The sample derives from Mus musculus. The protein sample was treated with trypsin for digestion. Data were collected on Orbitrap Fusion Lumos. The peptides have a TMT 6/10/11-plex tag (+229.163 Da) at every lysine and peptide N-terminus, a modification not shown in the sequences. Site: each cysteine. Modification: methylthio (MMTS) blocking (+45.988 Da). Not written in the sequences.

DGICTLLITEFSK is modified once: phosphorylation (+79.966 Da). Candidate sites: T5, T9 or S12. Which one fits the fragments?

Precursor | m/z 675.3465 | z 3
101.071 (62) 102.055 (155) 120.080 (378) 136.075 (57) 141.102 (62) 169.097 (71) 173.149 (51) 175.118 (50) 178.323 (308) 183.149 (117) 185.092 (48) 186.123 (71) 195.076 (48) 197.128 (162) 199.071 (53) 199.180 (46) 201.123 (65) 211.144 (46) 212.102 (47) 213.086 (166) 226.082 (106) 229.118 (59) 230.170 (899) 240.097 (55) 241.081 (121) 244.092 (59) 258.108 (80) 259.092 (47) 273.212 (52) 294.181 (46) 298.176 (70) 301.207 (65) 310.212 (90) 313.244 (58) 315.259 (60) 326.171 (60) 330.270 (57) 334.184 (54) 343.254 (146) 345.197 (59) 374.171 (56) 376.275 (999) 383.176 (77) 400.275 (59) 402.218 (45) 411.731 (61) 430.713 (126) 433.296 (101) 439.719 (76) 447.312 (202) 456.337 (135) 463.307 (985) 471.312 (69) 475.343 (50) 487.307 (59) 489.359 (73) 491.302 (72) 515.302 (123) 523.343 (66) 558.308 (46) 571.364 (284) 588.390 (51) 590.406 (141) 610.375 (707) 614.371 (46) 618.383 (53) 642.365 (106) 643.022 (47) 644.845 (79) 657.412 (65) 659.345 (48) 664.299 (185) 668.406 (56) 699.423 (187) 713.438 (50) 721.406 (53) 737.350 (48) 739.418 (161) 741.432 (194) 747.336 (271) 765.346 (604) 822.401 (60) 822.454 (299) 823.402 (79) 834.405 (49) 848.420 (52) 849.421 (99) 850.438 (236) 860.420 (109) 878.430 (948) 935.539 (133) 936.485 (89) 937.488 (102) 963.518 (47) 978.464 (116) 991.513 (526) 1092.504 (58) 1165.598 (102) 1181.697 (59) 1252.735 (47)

The modified site is T9, giving DGICTLLIT[Phospho]EFSK. Putting the modification on T9 matches y(2) at 463.307, y(3) at 610.375 and y(4) at 739.418; putting it on S12 does not. T9 accounts for b(5) at 765.346, b(6) at 878.430 and b(7) at 991.513, which T5 cannot do.

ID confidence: firm
Marked peaks: [(376.275, "y(1)"), (463.307, "y(2)"), (610.375, "y(3)"), (739.418, "y(4)"), (345.197, "b(1)"), (402.218, "b(2)"), (515.302, "b(3)"), (664.299, "b(4)"), (765.346, "b(5)"), (878.430, "b(6)"), (991.513, "b(7)"), (721.406, "y(4)-H2O"), (822.454, "y(5)-H3PO4"), (411.731, "y(5)-H3PO4²⁺"), (935.539, "y(6)-H3PO4"), (747.336, "b(5)-H2O"), (860.420, "b(6)-H2O"), (487.307, "a(3)"), (737.350, "a(5)"), (850.438, "a(6)"), (963.518, "a(7)"), (102.055, "imm(E)"), (120.080, "imm(F)"), (230.170, "tag ion")]